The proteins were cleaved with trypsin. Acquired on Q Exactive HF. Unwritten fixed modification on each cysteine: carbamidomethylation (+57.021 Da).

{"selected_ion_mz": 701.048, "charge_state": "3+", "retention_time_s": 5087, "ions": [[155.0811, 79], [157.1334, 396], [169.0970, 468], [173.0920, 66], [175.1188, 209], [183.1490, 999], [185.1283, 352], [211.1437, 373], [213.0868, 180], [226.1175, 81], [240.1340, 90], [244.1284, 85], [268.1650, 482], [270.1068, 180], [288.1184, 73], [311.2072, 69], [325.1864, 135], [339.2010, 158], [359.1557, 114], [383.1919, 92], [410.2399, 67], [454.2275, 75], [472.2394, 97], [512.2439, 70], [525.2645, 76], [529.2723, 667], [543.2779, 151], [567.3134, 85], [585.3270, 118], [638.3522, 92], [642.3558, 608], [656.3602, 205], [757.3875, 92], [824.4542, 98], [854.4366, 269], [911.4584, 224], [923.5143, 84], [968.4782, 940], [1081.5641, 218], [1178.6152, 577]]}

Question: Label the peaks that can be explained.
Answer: 175.1188 [y1 +R], 529.2723 [y4 +PQE], 642.3558 [y5 +L], 757.3875 [y6 +D], 854.4366 [y7 +P], 911.4584 [y8 +G], 968.4782 [y9 +G], 1081.5641 [y10 +L], 1178.6152 [y11 +P], 185.1283 [b2 +AL], 585.3270 [b6], 656.3602 [b7 +A], 824.4542 [b9 +PA], 923.5143 [b10 +V], 512.2439 [y4-17], 567.3134 [b6-18], 638.3522 [b7-18], 157.1334 [a2], 155.0811 [internal GP], 169.0970 [internal AP], 173.0920 [internal TA], 183.1490 [internal PL-28], 211.1437 [internal PL], 213.0868 [internal PD], 226.1175 [internal PQ], 240.1340 [internal AAP], 244.1284 [internal TAA], 268.1650 [internal PAV], 270.1068 [internal GPD], 288.1184 [internal DTA], 325.1864 [internal PLGG], 339.2010 [internal LPQ], 359.1557 [internal DTAA], 383.1919 [internal GPDL], 454.2275 [internal DLPQ]

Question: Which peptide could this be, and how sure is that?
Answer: ALLDTAAPAVPLGGPDLPQER
How sure: very strong, 99%

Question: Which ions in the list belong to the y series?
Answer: y1, y4, y5, y6, y7, y8, y9, y10 and y11.

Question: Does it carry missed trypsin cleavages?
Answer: None were missed.

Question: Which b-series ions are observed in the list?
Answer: b2, b6, b7, b9 and b10.